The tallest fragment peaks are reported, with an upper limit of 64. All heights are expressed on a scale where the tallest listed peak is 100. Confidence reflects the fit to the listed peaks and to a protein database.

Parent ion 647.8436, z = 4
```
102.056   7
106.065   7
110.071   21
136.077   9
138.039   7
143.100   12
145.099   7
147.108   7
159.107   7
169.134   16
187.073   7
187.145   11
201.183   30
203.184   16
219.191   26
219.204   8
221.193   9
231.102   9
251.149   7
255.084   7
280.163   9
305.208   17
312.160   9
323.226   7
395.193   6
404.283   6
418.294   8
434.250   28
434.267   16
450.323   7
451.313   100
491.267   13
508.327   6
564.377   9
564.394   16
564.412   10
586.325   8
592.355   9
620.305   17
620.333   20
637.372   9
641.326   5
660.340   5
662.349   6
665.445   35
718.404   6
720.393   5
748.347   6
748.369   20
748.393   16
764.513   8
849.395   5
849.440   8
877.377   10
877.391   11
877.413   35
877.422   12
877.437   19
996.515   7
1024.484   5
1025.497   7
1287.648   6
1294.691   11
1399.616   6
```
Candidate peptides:
* (+304.21)-EGEQEFSTADPVTEVTIK(+304.21) (0.99)
Mods: an iTRAQ 8-plex tag on the N-terminus and an iTRAQ 8-plex tag on K18
Elemental formula: C99[13C]14H182N26[15N]2O40
Theoretical neutral mass: 2587.3479 Da
Precursor mass error: -1.0 ppm
Explained intensity: 33%
Backbone bonds with an ion: 10 of 17
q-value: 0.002
Observed mass: 2587.345 Da
Order taken from the database: S7-E14
Labelled peaks: 451.313 (y1); 564.394 (y2); 665.445 (y3); 764.513 (y4); 434.250 (b1); 491.267 (b2); 620.305 (b3); 748.369 (b4); 877.422 (b5); 1024.484 (b6); 305.208 (tag ion)

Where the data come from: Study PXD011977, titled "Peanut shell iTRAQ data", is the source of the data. Sample: Arachis hypogaea. Enzymatic digestion was performed using trypsin. Spectrometer: TripleTOF 5600.